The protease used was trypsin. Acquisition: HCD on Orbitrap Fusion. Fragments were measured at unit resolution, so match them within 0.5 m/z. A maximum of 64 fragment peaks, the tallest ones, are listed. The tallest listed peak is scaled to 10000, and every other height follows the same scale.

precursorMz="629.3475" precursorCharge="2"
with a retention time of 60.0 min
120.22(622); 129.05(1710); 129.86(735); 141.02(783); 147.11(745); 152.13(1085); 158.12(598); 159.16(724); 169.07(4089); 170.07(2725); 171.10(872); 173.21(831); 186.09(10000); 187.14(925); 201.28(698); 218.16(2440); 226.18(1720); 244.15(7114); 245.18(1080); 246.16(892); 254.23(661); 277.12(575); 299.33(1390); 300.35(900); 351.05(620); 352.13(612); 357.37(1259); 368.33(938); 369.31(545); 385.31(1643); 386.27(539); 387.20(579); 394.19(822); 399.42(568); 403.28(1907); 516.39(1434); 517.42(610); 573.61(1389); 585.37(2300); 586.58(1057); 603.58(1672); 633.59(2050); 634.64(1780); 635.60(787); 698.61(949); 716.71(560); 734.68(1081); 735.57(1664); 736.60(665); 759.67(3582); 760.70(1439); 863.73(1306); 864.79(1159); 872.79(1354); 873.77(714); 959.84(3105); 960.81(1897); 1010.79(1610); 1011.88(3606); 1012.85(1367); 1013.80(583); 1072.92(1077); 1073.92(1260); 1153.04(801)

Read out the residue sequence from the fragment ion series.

The 2+ precursor at m/z 629.3475 corresponds to a neutral mass of 1256.680 Da.

The y-ion series, read from the C-terminus, with a start of 19.018 (water plus a proton):
y1 147.11: +128.09 = K/Q
y2 244.15: +97.04 = P
y3 357.37: +113.22 = L/I
y5 573.61: +216.24 = a gap that could be D + T, or E + S
y6 759.67: +186.06 = W
y7 872.79: +113.12 = L/I
y8 959.84: +87.05 = S
y9 1072.92: +113.08 = L/I
End of the y ladder to MH+: 184.77 = a gap that could be A + N, or G + K/Q

With a proton (1.007) as the starting point, the b ladder from the N-terminus reads:
b2 186.09: +185.08 = a gap that could be A + N, or G + K/Q
b3 299.33: +113.24 = L/I

These steps get as far as [gap 185.08]LSLW[gap 216.24]LP(K/Q), leaving the gaps open. I and L are not distinguished.

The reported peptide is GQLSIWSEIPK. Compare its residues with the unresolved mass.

GQ accounts for the 185.08 gap (calc. 185.080).
SE accounts for the 216.24 gap (calc. 216.075).
Calculated mass 1256.676 Da; observed 1256.680 Da.

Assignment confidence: high, 99%
Fragment matches: y1+ 147.11, immonium W 159.16, b2+ 186.09, y2+ 244.15, b3+ 299.33, y3+ 357.37, b4-H2O+ 368.33, y5+ 573.61, y6+ 759.67, y6+ iso1 760.70, y7+ 872.79, y8+ 959.84, y8+ iso1 960.81, y9+ 1072.92